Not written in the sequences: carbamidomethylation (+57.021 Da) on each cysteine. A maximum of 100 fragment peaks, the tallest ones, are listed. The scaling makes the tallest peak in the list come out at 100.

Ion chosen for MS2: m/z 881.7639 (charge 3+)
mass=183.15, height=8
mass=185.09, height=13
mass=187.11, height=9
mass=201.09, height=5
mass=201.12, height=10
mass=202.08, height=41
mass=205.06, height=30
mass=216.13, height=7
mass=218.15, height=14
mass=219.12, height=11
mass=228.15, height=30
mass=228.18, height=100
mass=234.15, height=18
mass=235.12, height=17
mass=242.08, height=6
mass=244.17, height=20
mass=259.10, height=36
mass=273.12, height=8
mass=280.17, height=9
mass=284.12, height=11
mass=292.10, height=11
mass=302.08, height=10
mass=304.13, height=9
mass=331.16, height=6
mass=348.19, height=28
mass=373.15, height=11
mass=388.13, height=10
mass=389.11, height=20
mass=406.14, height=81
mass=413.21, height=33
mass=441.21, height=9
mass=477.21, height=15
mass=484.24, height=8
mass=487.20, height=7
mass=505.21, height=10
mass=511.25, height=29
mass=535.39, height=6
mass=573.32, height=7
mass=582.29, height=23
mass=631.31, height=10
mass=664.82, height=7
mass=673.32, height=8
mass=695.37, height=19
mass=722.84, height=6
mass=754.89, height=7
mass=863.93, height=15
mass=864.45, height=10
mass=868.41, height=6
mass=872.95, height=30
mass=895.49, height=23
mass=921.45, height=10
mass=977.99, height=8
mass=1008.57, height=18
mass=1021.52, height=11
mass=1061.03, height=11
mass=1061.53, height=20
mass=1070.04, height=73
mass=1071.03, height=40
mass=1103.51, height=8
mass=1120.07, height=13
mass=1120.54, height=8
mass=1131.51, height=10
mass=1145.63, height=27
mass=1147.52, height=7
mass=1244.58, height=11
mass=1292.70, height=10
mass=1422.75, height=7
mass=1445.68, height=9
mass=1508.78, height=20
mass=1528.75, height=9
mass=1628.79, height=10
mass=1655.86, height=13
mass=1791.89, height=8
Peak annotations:
  234.15 y2
  348.19 y3
  511.25 y4
  582.29 y5
  695.37 y6
  895.49 y8
  1008.57 y9
  1145.63 y10
  573.32 y10++
  1292.70 y11
  1508.78 y13
  754.89 y13++
  1655.86 y14
  863.93 y15++
  921.45 y16++
  977.99 y17++
  1021.52 y18++
  1070.04 y19++
  202.08 b2
  259.10 b3
  406.14 b4
  505.21 b5
  216.13 y2-H2O
  331.16 y3-NH3
  1061.03 y19-H2O++
  1061.53 y19-NH3++
  242.08 b3-NH3
  388.13 b4-H2O
  389.11 b4-NH3
  441.21 b5-CH4SO
  487.20 b5-H2O
  477.21 a5
  185.09 PS internal
  201.12 SL internal
  205.06 GM[Oxidation] internal
  292.10 SGM[Oxidation] internal
  304.13 GM[Oxidation]V internal
  484.24 PSLDA internal
  631.31 PSLDAF internal
ID: NSGM[Oxidation]VPSLDAFSEFHLTVLAYNSK
Probability correct: 99%
Lower-ranked matches: none in contention
PTMs: oxidation on M4 | Monoisotopic mass: 2642.2687 Da | Matched intensity: 59% | Bonds covered: 19 of 23 | From protein: Neural cell adhesion molecule L1-like protein (CHL1, O00533) | Protein positions: 875-898 | Protein's organism: Homo sapiens | Residues whose order the peaks leave open: N1-S2, S12-E13, T17-V18, S23-K24

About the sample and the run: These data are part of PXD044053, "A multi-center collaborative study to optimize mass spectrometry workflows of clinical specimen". The sample was taken from Homo sapiens. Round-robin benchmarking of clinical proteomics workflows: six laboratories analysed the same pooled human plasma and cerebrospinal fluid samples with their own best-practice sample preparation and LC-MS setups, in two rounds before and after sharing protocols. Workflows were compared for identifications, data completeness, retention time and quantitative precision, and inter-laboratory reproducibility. Proteins were digested with trypsin. Spectra were acquired by HCD fragmentation.